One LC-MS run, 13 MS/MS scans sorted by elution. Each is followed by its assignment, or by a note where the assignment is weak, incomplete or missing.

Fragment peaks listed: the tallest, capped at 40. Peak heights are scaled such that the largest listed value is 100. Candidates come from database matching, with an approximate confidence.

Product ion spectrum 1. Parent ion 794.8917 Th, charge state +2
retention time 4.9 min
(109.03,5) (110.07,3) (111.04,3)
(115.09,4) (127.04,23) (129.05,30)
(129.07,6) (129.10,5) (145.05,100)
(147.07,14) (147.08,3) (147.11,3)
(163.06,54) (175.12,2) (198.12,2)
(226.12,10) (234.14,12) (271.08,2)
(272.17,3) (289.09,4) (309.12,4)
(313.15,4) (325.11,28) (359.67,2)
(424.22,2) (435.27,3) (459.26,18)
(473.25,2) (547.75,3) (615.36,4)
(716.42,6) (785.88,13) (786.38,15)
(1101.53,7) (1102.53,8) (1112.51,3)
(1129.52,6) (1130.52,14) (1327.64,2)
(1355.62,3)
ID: QTSRPEAGSGSAPQSK with an M+1 precursor (high)
Modified residues: none; Chemical formula: C63H106N22O26; Calculated monoisotopic mass: 1586.7649 Da; Organism: Chlamydomonas reinhardtii; Order not fixed by the main ion series: Q1-R4, P5-A12, P13-Q14
Fragment annotation:
(109.03,5) [?] (110.07,3) [?] (111.04,3) [?]
(115.09,4) [?] (127.04,23) [?] (129.05,30) [?]
(129.07,6) [?] (129.10,5) [y1-H2O] (145.05,100) [?]
(147.07,14) [?] (147.08,3) [?] (147.11,3) [y1]
(163.06,54) [?] (175.12,2) [?] (198.12,2) [?]
(226.12,10) [?] (234.14,12) [y2] (271.08,2) [?]
(272.17,3) [?] (289.09,4) [?] (309.12,4) [?]
(313.15,4) [?] (325.11,28) [?] (359.67,2) [?]
(424.22,2) [?] (435.27,3) [?] (459.26,18) [y4]
(473.25,2) [b4] (547.75,3) [?] (615.36,4) [?]
(716.42,6) [?] (785.88,13) [?] (786.38,15) [?]
(1101.53,7) [a12] (1102.53,8) [a12 isotope] (1112.51,3) [b12-NH3]
(1129.52,6) [b12] (1130.52,14) [b12 isotope] (1327.64,2) [?]
(1355.62,3) [?]

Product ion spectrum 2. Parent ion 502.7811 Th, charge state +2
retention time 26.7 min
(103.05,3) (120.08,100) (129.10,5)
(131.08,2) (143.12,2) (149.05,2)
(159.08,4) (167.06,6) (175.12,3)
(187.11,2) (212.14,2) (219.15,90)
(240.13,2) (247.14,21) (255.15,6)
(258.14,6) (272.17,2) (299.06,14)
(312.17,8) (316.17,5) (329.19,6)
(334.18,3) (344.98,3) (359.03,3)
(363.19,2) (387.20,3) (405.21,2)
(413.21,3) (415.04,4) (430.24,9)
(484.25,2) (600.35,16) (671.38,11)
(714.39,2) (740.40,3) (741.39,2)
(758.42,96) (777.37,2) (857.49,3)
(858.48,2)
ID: FVSAVATGPR (very high)
Modified residues: none; Chemical formula: C45H73N13O13; Calculated monoisotopic mass: 1003.5451 Da; Order not fixed by the main ion series: V5-A6
Fragment annotation:
(103.05,3) [?] (120.08,100) [immonium F] (129.10,5) [?]
(131.08,2) [int. SA-CO] (143.12,2) [?] (149.05,2) [?]
(159.08,4) [int. SA] (167.06,6) [?] (175.12,3) [y1]
(187.11,2) [int. VS] (212.14,2) [?] (219.15,90) [a2]
(240.13,2) [int. VSA-H2O] (247.14,21) [b2] (255.15,6) [y2-NH3]
(258.14,6) [int. VSA] (272.17,2) [y2] (299.06,14) [?]
(312.17,8) [y3-NH3] (316.17,5) [b3-H2O] (329.19,6) [y3]
(334.18,3) [b3] (344.98,3) [?] (359.03,3) [?]
(363.19,2) [?] (387.20,3) [b4-H2O] (405.21,2) [b4]
(413.21,3) [y4-NH3] (415.04,4) [?] (430.24,9) [y4]
(484.25,2) [y5-NH3] (600.35,16) [y6] (671.38,11) [y7]
(714.39,2) [?] (740.40,3) [y8-H2O] (741.39,2) [y8-NH3]
(758.42,96) [y8] (777.37,2) [?] (857.49,3) [y9]
(858.48,2) [?]

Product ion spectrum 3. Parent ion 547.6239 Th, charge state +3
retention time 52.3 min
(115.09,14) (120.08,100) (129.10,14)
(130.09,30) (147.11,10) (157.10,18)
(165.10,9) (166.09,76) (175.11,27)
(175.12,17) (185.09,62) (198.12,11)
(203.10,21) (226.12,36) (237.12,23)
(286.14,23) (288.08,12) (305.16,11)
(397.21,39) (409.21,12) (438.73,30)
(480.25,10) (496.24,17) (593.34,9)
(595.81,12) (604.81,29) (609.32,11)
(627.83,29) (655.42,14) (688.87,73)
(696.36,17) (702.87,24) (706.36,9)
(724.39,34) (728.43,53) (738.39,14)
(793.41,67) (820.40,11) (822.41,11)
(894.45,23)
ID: SSAGARPPRPGSSPVAF (low)
Fragment annotation:
(115.09,14) [?] (120.08,100) [immonium F] (129.10,14) [?]
(130.09,30) [?] (147.11,10) [?] (157.10,18) [?]
(165.10,9) [?] (166.09,76) [y1] (175.11,27) [?]
(175.12,17) [?] (185.09,62) [?] (198.12,11) [?]
(203.10,21) [?] (226.12,36) [?] (237.12,23) [y2]
(286.14,23) [?] (288.08,12) [?] (305.16,11) [b7-H2O^2]
(397.21,39) [?] (409.21,12) [?] (438.73,30) [?]
(480.25,10) [?] (496.24,17) [?] (593.34,9) [?]
(595.81,12) [b13-H2O^2] (604.81,29) [b13^2] (609.32,11) [?]
(627.83,29) [?] (655.42,14) [?] (688.87,73) [?]
(696.36,17) [?] (702.87,24) [b15^2] (706.36,9) [b8-H2O]
(724.39,34) [?] (728.43,53) [?] (738.39,14) [b16^2]
(793.41,67) [?] (820.40,11) [?] (822.41,11) [?]
(894.45,23) [?]

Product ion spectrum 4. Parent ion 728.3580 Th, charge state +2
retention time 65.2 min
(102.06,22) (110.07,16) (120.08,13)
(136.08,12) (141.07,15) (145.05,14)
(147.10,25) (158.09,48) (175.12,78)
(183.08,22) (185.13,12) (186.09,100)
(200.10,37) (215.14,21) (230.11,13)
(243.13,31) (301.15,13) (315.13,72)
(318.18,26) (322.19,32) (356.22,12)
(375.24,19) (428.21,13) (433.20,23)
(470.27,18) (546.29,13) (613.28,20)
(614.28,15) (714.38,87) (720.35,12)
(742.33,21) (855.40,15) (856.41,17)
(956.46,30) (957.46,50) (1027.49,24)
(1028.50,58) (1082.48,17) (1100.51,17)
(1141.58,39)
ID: NAELATIEWHDR with an M+1 precursor (very high)
Modified residues: none; Chemical formula: C63H95N19O21; Calculated monoisotopic mass: 1453.6950 Da; Organism: Chlamydomonas reinhardtii; Order not fixed by the main ion series: N1-A2, H10-D11
Fragment annotation:
(102.06,22) [immonium E] (110.07,16) [immonium H] (120.08,13) [?]
(136.08,12) [?] (141.07,15) [?] (145.05,14) [?]
(147.10,25) [?] (158.09,48) [a2] (175.12,78) [y1]
(183.08,22) [?] (185.13,12) [int. LA] (186.09,100) [b2]
(200.10,37) [?] (215.14,21) [int. TI] (230.11,13) [?]
(243.13,31) [int. EL] (301.15,13) [?] (315.13,72) [b3]
(318.18,26) [?] (322.19,32) [?] (356.22,12) [?]
(375.24,19) [?] (428.21,13) [b4] (433.20,23) [?]
(470.27,18) [?] (546.29,13) [?] (613.28,20) [y4]
(614.28,15) [?] (714.38,87) [?] (720.35,12) [?]
(742.33,21) [y5] (855.40,15) [y6] (856.41,17) [y6 isotope]
(956.46,30) [y7] (957.46,50) [y7 isotope] (1027.49,24) [y8]
(1028.50,58) [b9] (1082.48,17) [?] (1100.51,17) [?]
(1141.58,39) [?]

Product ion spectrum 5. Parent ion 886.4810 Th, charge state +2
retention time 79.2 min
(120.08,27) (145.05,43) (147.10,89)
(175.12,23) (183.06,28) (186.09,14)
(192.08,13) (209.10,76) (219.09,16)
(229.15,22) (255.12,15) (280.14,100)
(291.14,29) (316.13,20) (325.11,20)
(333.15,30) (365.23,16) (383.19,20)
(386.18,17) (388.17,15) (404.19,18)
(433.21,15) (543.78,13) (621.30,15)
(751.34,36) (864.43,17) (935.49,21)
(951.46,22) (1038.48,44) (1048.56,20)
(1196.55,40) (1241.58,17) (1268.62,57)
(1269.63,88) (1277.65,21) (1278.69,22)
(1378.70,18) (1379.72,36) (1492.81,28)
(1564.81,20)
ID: AHALTGTAITAAYAPVSR with an M+1 precursor (low)
Fragment annotation:
(120.08,27) [?] (145.05,43) [?] (147.10,89) [?]
(175.12,23) [y1] (183.06,28) [?] (186.09,14) [?]
(192.08,13) [?] (209.10,76) [b2] (219.09,16) [?]
(229.15,22) [?] (255.12,15) [?] (280.14,100) [b3]
(291.14,29) [?] (316.13,20) [?] (325.11,20) [?]
(333.15,30) [?] (365.23,16) [?] (383.19,20) [?]
(386.18,17) [?] (388.17,15) [?] (404.19,18) [?]
(433.21,15) [?] (543.78,13) [?] (621.30,15) [?]
(751.34,36) [?] (864.43,17) [?] (935.49,21) [y9]
(951.46,22) [?] (1038.48,44) [?] (1048.56,20) [y10]
(1196.55,40) [?] (1241.58,17) [?] (1268.62,57) [?]
(1269.63,88) [?] (1277.65,21) [?] (1278.69,22) [?]
(1378.70,18) [?] (1379.72,36) [?] (1492.81,28) [?]
(1564.81,20) [?]

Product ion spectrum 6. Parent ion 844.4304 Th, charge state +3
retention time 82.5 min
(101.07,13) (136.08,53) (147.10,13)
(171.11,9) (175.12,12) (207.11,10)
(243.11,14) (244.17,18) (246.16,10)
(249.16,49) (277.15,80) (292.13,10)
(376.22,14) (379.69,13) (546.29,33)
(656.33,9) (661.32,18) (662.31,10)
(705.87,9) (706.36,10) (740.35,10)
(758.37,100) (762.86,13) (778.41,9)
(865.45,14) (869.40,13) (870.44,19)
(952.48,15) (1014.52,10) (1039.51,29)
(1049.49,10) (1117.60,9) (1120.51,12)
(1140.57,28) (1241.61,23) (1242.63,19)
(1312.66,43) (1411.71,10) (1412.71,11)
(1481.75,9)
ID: SSNQSPLRPGSSLVAYQPN[Deamidated]GGTSPK with an M+1 precursor (moderate)
Fragment annotation:
(101.07,13) [immonium Q] (136.08,53) [immonium Y] (147.10,13) [?]
(171.11,9) [?] (175.12,12) [?] (207.11,10) [?]
(243.11,14) [?] (244.17,18) [y2] (246.16,10) [?]
(249.16,49) [?] (277.15,80) [?] (292.13,10) [?]
(376.22,14) [?] (379.69,13) [y8^2] (546.29,33) [y6]
(656.33,9) [b13^2] (661.32,18) [y7] (662.31,10) [?]
(705.87,9) [b14^2] (706.36,10) [?] (740.35,10) [y8-H2O]
(758.37,100) [y8] (762.86,13) [?] (778.41,9) [?]
(865.45,14) [?] (869.40,13) [y9-NH3] (870.44,19) [b8]
(952.48,15) [?] (1014.52,10) [?] (1039.51,29) [?]
(1049.49,10) [y10] (1117.60,9) [?] (1120.51,12) [y11]
(1140.57,28) [?] (1241.61,23) [?] (1242.63,19) [?]
(1312.66,43) [?] (1411.71,10) [?] (1412.71,11) [?]
(1481.75,9) [b15]

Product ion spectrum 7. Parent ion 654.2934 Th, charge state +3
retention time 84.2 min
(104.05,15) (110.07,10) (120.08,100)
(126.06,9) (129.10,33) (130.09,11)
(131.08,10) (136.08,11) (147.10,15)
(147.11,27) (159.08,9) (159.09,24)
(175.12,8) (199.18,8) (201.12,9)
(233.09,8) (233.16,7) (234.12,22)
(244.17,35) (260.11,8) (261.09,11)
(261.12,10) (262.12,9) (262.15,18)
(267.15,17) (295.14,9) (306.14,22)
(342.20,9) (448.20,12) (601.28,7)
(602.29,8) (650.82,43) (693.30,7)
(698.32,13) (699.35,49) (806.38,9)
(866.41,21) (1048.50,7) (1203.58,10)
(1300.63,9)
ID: NFWVC[Carbamidomethyl]MQQPAPHSDSR with an M+1 precursor (high)
Modified residues: carbamidomethylation on C5; Chemical formula: C84H122N26O25S2; Calculated monoisotopic mass: 1958.8516 Da; Organism: Chlamydomonas reinhardtii; Order not fixed by the main ion series: N1-F2, V4-Q8, P9-A10, H12-D14
Fragment annotation:
(104.05,15) [immonium M] (110.07,10) [immonium H] (120.08,100) [immonium F]
(126.06,9) [?] (129.10,33) [?] (130.09,11) [?]
(131.08,10) [?] (136.08,11) [?] (147.10,15) [?]
(147.11,27) [?] (159.08,9) [?] (159.09,24) [immonium W]
(175.12,8) [y1] (199.18,8) [?] (201.12,9) [?]
(233.09,8) [?] (233.16,7) [?] (234.12,22) [a2]
(244.17,35) [?] (260.11,8) [?] (261.09,11) [?]
(261.12,10) [?] (262.12,9) [b2] (262.15,18) [y2]
(267.15,17) [?] (295.14,9) [?] (306.14,22) [?]
(342.20,9) [?] (448.20,12) [b3] (601.28,7) [y5]
(602.29,8) [?] (650.82,43) [?] (693.30,7) [?]
(698.32,13) [y6] (699.35,49) [?] (806.38,9) [?]
(866.41,21) [y8] (1048.50,7) [?] (1203.58,10) [?]
(1300.63,9) [?]

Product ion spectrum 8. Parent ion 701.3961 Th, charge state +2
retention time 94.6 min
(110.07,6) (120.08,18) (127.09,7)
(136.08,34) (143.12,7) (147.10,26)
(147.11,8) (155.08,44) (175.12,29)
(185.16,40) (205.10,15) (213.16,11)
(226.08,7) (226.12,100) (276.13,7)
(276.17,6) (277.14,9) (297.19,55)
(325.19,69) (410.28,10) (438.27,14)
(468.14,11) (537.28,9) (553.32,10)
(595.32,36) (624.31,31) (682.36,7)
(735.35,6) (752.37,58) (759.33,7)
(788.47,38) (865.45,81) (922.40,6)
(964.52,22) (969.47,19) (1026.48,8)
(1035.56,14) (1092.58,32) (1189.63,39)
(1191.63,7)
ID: LVPGAVIQSNTFR (very high)
Modified residues: none; Chemical formula: C63H104N18O18; Calculated monoisotopic mass: 1400.7776 Da; Organism: Chlamydomonas reinhardtii; Order not fixed by the main ion series: L1-V2, N10-F12
Fragment annotation:
(110.07,6) [?] (120.08,18) [immonium F] (127.09,7) [int. PG-CO]
(136.08,34) [?] (143.12,7) [?] (147.10,26) [?]
(147.11,8) [?] (155.08,44) [int. PG] (175.12,29) [y1]
(185.16,40) [a2] (205.10,15) [?] (213.16,11) [b2]
(226.08,7) [?] (226.12,100) [int. PGA] (276.13,7) [?]
(276.17,6) [?] (277.14,9) [?] (297.19,55) [?]
(325.19,69) [int. VPGA] (410.28,10) [a5] (438.27,14) [b5]
(468.14,11) [?] (537.28,9) [y4] (553.32,10) [?]
(595.32,36) [y11^2] (624.31,31) [y5] (682.36,7) [?]
(735.35,6) [y6-NH3] (752.37,58) [y6] (759.33,7) [?]
(788.47,38) [?] (865.45,81) [y7] (922.40,6) [?]
(964.52,22) [y8] (969.47,19) [?] (1026.48,8) [?]
(1035.56,14) [y9] (1092.58,32) [y10] (1189.63,39) [y11]
(1191.63,7) [?]

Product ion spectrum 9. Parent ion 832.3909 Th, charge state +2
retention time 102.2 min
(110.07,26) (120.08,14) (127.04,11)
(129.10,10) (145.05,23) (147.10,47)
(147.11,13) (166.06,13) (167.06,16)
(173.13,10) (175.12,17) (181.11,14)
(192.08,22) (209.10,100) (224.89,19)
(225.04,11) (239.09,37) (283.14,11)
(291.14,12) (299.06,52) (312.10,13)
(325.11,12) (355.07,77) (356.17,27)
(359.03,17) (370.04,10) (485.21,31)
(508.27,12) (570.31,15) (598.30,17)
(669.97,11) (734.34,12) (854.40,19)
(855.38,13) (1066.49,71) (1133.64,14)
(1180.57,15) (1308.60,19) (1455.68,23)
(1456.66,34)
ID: AHFELPDSDYLSGGR (high)
Modified residues: none; Chemical formula: C73H106N20O25; Calculated monoisotopic mass: 1662.7638 Da; Organism: Chlamydomonas reinhardtii; Order not fixed by the main ion series: A1-H2, P6-D7, S8-G14
Fragment annotation:
(110.07,26) [immonium H] (120.08,14) [immonium F] (127.04,11) [?]
(129.10,10) [?] (145.05,23) [?] (147.10,47) [?]
(147.11,13) [?] (166.06,13) [?] (167.06,16) [?]
(173.13,10) [?] (175.12,17) [y1] (181.11,14) [a2]
(192.08,22) [?] (209.10,100) [b2] (224.89,19) [?]
(225.04,11) [?] (239.09,37) [?] (283.14,11) [?]
(291.14,12) [?] (299.06,52) [?] (312.10,13) [?]
(325.11,12) [?] (355.07,77) [?] (356.17,27) [b3]
(359.03,17) [?] (370.04,10) [?] (485.21,31) [b4]
(508.27,12) [?] (570.31,15) [?] (598.30,17) [b5]
(669.97,11) [?] (734.34,12) [?] (854.40,19) [y8]
(855.38,13) [?] (1066.49,71) [y10] (1133.64,14) [?]
(1180.57,15) [?] (1308.60,19) [y12] (1455.68,23) [y13]
(1456.66,34) [?]

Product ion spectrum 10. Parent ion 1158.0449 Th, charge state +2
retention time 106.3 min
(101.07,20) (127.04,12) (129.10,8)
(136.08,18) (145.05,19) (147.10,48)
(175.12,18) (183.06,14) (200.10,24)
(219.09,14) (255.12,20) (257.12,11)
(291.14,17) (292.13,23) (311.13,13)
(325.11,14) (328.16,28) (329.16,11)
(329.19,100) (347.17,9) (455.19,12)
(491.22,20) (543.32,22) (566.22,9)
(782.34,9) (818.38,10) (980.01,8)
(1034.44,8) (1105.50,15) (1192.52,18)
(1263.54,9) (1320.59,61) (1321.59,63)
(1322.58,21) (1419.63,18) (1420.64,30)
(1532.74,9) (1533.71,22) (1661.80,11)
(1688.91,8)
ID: AQQYYQLVGASASEC[Carbamidomethyl]DTIPGR with an M+1 precursor (very high)
Modified residues: carbamidomethylation on C15; Chemical formula: C98H152N28O35S; Calculated monoisotopic mass: 2313.0696 Da; Order not fixed by the main ion series: A1-Q2, Y5-Q6, S13-E14, C15-D16, T17-I18, P19-G20
Fragment annotation:
(101.07,20) [immonium Q] (127.04,12) [?] (129.10,8) [?]
(136.08,18) [immonium Y] (145.05,19) [?] (147.10,48) [?]
(175.12,18) [y1] (183.06,14) [?] (200.10,24) [b2]
(219.09,14) [?] (255.12,20) [?] (257.12,11) [int. QQ]
(291.14,17) [?] (292.13,23) [int. QY] (311.13,13) [b3-NH3]
(325.11,14) [?] (328.16,28) [b3] (329.16,11) [?]
(329.19,100) [y3] (347.17,9) [?] (455.19,12) [int. QYY]
(491.22,20) [b4] (543.32,22) [y5] (566.22,9) [?]
(782.34,9) [b6] (818.38,10) [y7] (980.01,8) [?]
(1034.44,8) [y9] (1105.50,15) [y10] (1192.52,18) [y11]
(1263.54,9) [y12] (1320.59,61) [y13] (1321.59,63) [y13 isotope]
(1322.58,21) [?] (1419.63,18) [y14] (1420.64,30) [y14 isotope]
(1532.74,9) [y15] (1533.71,22) [?] (1661.80,11) [?]
(1688.91,8) [?]

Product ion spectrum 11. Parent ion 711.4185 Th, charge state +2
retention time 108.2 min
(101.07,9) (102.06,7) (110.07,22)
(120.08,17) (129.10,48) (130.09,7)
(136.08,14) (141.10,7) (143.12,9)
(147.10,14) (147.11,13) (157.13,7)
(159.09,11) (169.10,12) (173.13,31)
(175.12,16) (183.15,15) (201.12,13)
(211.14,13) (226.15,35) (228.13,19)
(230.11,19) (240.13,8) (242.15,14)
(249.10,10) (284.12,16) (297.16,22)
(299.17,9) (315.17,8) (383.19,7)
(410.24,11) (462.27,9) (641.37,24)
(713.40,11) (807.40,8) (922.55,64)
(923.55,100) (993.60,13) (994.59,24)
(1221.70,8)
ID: SIGGLAPLAPIQQR with an M+1 precursor (high)
Modified residues: none; Chemical formula: C63H109N19O18; Calculated monoisotopic mass: 1419.8198 Da; Organism: Chlamydomonas reinhardtii; Order not fixed by the main ion series: S1-I2, L5-A6, P7-A9, P10-Q13
Fragment annotation:
(101.07,9) [immonium Q] (102.06,7) [?] (110.07,22) [?]
(120.08,17) [?] (129.10,48) [?] (130.09,7) [?]
(136.08,14) [?] (141.10,7) [?] (143.12,9) [?]
(147.10,14) [?] (147.11,13) [?] (157.13,7) [?]
(159.09,11) [?] (169.10,12) [?] (173.13,31) [a2]
(175.12,16) [y1] (183.15,15) [?] (201.12,13) [b2]
(211.14,13) [?] (226.15,35) [?] (228.13,19) [int. IGG]
(230.11,19) [?] (240.13,8) [b3-H2O] (242.15,14) [int. GLA]
(249.10,10) [?] (284.12,16) [?] (297.16,22) [b4-H2O]
(299.17,9) [int. GGLA] (315.17,8) [b4] (383.19,7) [?]
(410.24,11) [b5-H2O] (462.27,9) [?] (641.37,24) [y5]
(713.40,11) [?] (807.40,8) [?] (922.55,64) [y8]
(923.55,100) [y8 isotope] (993.60,13) [?] (994.59,24) [?]
(1221.70,8) [?]

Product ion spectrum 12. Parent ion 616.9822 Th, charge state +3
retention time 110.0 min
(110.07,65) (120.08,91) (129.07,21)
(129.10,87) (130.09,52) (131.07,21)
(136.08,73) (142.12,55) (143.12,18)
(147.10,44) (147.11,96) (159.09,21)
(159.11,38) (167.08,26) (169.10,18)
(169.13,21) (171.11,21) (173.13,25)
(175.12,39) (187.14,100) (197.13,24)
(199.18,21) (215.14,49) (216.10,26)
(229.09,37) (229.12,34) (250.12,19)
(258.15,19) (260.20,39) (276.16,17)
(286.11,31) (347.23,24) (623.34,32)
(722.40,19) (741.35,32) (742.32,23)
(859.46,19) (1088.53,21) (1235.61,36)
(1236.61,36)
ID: ITNNGLFDNHVEFSLK with an M+1 precursor (high)
Modified residues: none; Chemical formula: C83H126N22O26; Calculated monoisotopic mass: 1846.9214 Da; Organism: Chlamydomonas reinhardtii; Order not fixed by the main ion series: I1-T2, N3-L6, D8-N9, E12-F13
Fragment annotation:
(110.07,65) [immonium H] (120.08,91) [immonium F] (129.07,21) [?]
(129.10,87) [y1-H2O] (130.09,52) [y1-NH3] (131.07,21) [?]
(136.08,73) [?] (142.12,55) [?] (143.12,18) [int. GL-CO]
(147.10,44) [?] (147.11,96) [y1] (159.09,21) [?]
(159.11,38) [?] (167.08,26) [?] (169.10,18) [?]
(169.13,21) [?] (171.11,21) [int. GL] (173.13,25) [?]
(175.12,39) [?] (187.14,100) [a2] (197.13,24) [b2-H2O]
(199.18,21) [?] (215.14,49) [b2] (216.10,26) [int. TN]
(229.09,37) [int. NN] (229.12,34) [int. VE] (250.12,19) [?]
(258.15,19) [?] (260.20,39) [y2] (276.16,17) [?]
(286.11,31) [int. NNG] (347.23,24) [y3] (623.34,32) [y5]
(722.40,19) [y6] (741.35,32) [?] (742.32,23) [?]
(859.46,19) [y7] (1088.53,21) [y9] (1235.61,36) [y10]
(1236.61,36) [y10 isotope]

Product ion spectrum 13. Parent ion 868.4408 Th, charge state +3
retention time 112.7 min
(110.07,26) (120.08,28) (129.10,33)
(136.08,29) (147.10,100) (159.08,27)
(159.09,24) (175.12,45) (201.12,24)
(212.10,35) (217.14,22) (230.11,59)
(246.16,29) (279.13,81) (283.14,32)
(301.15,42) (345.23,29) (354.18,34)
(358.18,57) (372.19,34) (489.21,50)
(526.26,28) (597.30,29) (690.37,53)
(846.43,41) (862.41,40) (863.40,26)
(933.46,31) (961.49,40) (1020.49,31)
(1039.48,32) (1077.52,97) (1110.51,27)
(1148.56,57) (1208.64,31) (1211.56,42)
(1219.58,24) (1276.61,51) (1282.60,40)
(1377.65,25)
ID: SAAAAATAVVAAAGAATGAAGSSGEESVVAR with an M+1 precursor (very high)
Modified residues: none; Chemical formula: C106H180N34O42; Calculated monoisotopic mass: 2601.2994 Da; Order not fixed by the main ion series: S1-A2, A6-A16, G24-V28
Fragment annotation:
(110.07,26) [?] (120.08,28) [?] (129.10,33) [?]
(136.08,29) [?] (147.10,100) [?] (159.08,27) [b2]
(159.09,24) [?] (175.12,45) [y1] (201.12,24) [?]
(212.10,35) [b3-H2O] (217.14,22) [?] (230.11,59) [b3]
(246.16,29) [y2] (279.13,81) [?] (283.14,32) [b4-H2O]
(301.15,42) [b4] (345.23,29) [y3] (354.18,34) [b5-H2O]
(358.18,57) [?] (372.19,34) [b5] (489.21,50) [?]
(526.26,28) [b7-H2O] (597.30,29) [b8-H2O] (690.37,53) [?]
(846.43,41) [y8] (862.41,40) [?] (863.40,26) [?]
(933.46,31) [y9] (961.49,40) [?] (1020.49,31) [y10]
(1039.48,32) [?] (1077.52,97) [y11] (1110.51,27) [?]
(1148.56,57) [y12] (1208.64,31) [?] (1211.56,42) [?]
(1219.58,24) [y13] (1276.61,51) [y14] (1282.60,40) [?]
(1377.65,25) [y15]

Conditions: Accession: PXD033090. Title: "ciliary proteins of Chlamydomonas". Sample from Chlamydomonas reinhardtii. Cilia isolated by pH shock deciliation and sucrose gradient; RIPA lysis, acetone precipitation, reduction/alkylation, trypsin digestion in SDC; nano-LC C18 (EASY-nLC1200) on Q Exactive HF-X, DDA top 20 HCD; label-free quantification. Conditions of this sample: strain: 21gr (CC-1690, mt+); genotype: wild type; material: cilia. Proteins were digested with trypsin. Fragmentation type: HCD.